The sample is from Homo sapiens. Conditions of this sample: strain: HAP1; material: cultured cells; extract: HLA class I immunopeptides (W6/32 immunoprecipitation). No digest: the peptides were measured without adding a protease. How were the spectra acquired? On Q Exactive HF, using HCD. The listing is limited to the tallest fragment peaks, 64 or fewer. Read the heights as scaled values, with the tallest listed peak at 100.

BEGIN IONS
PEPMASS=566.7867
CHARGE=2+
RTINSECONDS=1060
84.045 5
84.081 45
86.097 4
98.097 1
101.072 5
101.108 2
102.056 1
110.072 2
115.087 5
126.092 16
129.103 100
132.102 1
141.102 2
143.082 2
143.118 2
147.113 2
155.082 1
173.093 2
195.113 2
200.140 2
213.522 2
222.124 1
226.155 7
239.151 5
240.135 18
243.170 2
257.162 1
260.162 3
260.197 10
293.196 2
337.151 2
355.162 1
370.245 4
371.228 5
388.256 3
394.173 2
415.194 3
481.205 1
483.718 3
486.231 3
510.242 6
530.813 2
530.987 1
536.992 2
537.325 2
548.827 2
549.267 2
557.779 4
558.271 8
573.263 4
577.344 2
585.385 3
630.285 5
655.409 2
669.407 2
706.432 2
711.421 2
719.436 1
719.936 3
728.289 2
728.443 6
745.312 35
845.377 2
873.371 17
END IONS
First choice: REEASGDQKL - 0.99
Monoisotopic mass: 1131.5520 Da
Explained intensity: 43%
Backbone bonds with an ion: 7 of 9
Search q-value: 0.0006
Order not shown by the fragments: R1-E3
Identified fragments: y1 132.102, y2 260.197, y3 388.256, b3 415.194, b4 486.231, b5 573.263, b6 630.285, b7 745.312, b8 873.371, y2-NH3 243.170, y3-H2O 370.245, y3-NH3 371.228, b7-NH3 728.289, a8 845.377, prec-H2O^2 557.779, prec-NH3^2 558.271, immonium E-H2O 84.045, immonium K-NH3 84.081, immonium L/I 86.097, immonium Q 101.072, immonium K 101.108, immonium E 102.056